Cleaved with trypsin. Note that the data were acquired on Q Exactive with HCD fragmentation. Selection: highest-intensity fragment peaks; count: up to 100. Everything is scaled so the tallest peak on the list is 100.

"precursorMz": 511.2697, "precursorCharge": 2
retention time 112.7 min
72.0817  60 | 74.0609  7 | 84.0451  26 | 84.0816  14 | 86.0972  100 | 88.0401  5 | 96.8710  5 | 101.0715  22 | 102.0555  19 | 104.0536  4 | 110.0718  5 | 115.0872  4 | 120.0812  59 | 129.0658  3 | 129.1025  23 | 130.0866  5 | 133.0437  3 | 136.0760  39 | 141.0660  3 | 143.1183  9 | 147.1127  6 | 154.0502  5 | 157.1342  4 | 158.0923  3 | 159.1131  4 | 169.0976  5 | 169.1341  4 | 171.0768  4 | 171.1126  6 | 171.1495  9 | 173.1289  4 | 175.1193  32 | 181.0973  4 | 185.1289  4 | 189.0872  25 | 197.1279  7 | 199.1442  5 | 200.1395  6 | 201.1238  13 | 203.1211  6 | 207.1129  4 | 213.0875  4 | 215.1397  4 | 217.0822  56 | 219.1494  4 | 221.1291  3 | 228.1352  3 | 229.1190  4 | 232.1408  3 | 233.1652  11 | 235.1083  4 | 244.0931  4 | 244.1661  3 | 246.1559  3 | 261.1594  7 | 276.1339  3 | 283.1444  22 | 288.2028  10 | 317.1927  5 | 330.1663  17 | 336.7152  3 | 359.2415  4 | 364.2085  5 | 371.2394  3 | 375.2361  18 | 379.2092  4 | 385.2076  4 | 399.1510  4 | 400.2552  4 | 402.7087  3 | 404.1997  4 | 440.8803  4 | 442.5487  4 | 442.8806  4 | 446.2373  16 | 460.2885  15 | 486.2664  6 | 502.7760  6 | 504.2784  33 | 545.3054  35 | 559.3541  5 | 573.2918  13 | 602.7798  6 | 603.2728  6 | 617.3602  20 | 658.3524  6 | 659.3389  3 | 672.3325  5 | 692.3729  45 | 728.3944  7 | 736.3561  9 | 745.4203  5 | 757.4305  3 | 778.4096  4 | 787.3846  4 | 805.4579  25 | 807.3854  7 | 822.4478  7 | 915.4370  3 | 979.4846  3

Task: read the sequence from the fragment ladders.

Neutral mass 1020.525 Da (precursor m/z 511.2697, 2+).

y series (read from the C-terminus; start 19.018, water plus a proton):
y1 175.1193: +156.1015 = R
y2 246.1559: +71.0366 = A
y3 317.1927: +71.0368 = A
y4 446.2373: +129.0446 = E
y5 545.3054: +99.0681 = V
y6 692.3729: +147.0675 = F
y7 805.4579: +113.0850 = L/I
Spacing between the final y ion and MH+: 216.07 = a gap that may be D + T, or E + S (this step gives no order)

b series, read from the N-terminus, starting from a proton (1.007):
b2 217.0822: +216.0749 = a gap that may be D + T, or E + S (this step gives no order)
b3 330.1663: +113.0841 = L/I

These singly charged ions give only part of the sequence: [216.0749 Da]LFVEAAR. Each L may be isoleucine.

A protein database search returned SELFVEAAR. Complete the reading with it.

216.0749: SE, 216.075 by calculation
Peptide mass: 1020.524 Da (calculated).

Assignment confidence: firm
Ion assignments:
72.0817,Imm-V
84.0451,Imm-E-18
86.0972,Imm-L/I
102.0555,Imm-E
120.0812,Imm-F
158.0923,y1-17
175.1193,y1
189.0872,a2
201.1238,internal-VE-28
217.0822,b2
229.1190,internal-VE
233.1652,internal-LF-28
246.1559,y2
261.1594,internal-LF
317.1927,y3
330.1663,b3
446.2373,y4
545.3054,y5
692.3729,y6
805.4579,y7
Probable co-eluting peptide: FYQDTAAYGHFGR/3 at m/z 511.57, with y2 232.1408, y3 379.2092, y5 573.2918, y6 736.3561, y7 807.3854